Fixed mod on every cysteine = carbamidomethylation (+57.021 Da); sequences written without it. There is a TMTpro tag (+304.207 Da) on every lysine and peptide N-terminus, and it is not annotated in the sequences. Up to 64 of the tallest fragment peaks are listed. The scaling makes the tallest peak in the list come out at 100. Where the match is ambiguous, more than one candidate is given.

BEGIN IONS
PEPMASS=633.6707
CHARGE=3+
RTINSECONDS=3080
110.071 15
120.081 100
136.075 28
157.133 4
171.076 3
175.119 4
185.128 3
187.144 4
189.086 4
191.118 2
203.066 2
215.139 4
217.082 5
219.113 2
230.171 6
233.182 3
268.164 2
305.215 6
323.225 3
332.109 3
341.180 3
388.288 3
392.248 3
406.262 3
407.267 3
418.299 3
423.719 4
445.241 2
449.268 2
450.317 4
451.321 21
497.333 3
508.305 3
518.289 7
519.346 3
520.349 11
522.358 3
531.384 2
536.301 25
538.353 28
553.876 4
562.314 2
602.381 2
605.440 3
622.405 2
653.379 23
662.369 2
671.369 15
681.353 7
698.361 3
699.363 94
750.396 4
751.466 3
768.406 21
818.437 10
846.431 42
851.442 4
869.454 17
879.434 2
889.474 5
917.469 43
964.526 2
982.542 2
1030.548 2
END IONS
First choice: SGSYFALTDDSK [0.99]
PTMs: only the fixed ones | Theoretical neutral mass: 1897.9919 Da | Precursor mass error: -0.8 ppm | Matched intensity: 84% | Backbone bonds with an ion: 11 of 11 | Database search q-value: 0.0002 | Protein match: tRNA (guanine-N(7)-)-methyltransferase non-catalytic subunit WDR4 (WDR4, P57081) | Protein's organism: Homo sapiens | Precursor neutral mass: 1897.990 Da
Ion assignments:
120.081 → imm(F)
136.075 → imm(Y)
157.133 → int. AL-CO
185.128 → int. AL
187.144 → int. LT-CO
189.086 → int. TD-CO
191.118 → int. FA-CO
203.066 → int. DS
215.139 → int. LT
217.082 → int. TD
219.113 → int. FA
305.215 → whole tag
332.109 → int. TDD
392.248 → b1
449.268 → b2
451.321 → y1
508.305 → a3
518.289 → b3-H2O
536.301 → b3
538.353 → y2
653.379 → y3
671.369 → a4
681.353 → b4-H2O
699.363 → b4
750.396 → y4-H2O
768.406 → y4
818.437 → a5
846.431 → b5
851.442 → y5-H2O
869.454 → y5
889.474 → a6
917.469 → b6
964.526 → y6-H2O
982.542 → y6
1030.548 → b7

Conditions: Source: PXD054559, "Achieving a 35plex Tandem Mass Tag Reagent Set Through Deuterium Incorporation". The sample originates from Homo sapiens. The sample: material: cells. Digestion of the proteins employed trypsin. The data were collected using HCD fragmentation.